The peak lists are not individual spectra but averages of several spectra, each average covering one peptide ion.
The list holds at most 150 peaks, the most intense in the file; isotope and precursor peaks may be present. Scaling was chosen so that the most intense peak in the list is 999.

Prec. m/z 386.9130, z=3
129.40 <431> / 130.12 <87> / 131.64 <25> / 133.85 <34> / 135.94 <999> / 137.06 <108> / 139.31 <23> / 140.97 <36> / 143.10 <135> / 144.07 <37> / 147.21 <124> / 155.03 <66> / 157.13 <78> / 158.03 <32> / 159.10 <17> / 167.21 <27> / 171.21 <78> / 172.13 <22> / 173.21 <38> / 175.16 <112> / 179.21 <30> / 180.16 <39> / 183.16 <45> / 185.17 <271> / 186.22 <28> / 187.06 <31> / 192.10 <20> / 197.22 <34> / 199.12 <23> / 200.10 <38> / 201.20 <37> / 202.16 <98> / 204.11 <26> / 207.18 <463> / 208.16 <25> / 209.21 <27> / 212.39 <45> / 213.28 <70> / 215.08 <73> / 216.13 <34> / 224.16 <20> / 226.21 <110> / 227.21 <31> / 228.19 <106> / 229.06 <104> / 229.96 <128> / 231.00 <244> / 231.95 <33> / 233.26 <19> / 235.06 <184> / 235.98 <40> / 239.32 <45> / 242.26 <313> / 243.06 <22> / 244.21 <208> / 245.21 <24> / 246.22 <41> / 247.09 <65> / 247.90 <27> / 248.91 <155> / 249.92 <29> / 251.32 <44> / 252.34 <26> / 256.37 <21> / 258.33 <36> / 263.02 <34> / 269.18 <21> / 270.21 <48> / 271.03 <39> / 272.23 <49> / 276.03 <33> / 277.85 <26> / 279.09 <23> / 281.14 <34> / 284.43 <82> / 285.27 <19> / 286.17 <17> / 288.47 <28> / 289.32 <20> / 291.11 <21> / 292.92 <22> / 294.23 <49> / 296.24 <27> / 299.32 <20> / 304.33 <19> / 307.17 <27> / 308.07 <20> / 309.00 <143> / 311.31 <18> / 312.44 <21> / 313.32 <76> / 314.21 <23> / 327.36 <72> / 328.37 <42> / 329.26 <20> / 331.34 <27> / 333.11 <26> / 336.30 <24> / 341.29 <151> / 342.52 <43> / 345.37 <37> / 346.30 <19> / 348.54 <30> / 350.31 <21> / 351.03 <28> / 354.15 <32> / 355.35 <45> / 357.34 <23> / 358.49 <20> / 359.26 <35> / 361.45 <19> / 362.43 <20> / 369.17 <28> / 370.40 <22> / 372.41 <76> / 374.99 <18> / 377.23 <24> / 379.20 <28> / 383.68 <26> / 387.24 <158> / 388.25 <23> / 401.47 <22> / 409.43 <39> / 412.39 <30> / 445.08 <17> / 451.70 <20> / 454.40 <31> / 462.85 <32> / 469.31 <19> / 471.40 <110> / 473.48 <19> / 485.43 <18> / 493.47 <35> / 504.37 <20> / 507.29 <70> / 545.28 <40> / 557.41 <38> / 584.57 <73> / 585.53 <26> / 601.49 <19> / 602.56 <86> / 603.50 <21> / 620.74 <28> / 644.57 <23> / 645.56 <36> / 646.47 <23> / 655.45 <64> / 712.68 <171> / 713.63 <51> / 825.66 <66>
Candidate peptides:
- AYVLGALVKPK [almost certain, 99%]
Chemical formula: C56H95N13O13
Monoisotopic mass: 1157.7172 Da
Bonds covered: 8 of 10
Interpreted peaks: 130.12 -> y1-17; 135.94 -> Y immonium; 147.21 -> y1; 207.18 -> a2; 226.21 -> y2-18; 235.06 -> b2; 244.21 -> y2; 309.00 -> y9^3; 372.41 -> y3; 471.40 -> y4; 504.37 -> b5; 584.57 -> y5; 585.53 -> y5 13C; 825.66 -> y8

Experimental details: Taxon: Zea mays. The technique used to fragment the peptides was HCD. Fragment tolerance: 0.5 m/z.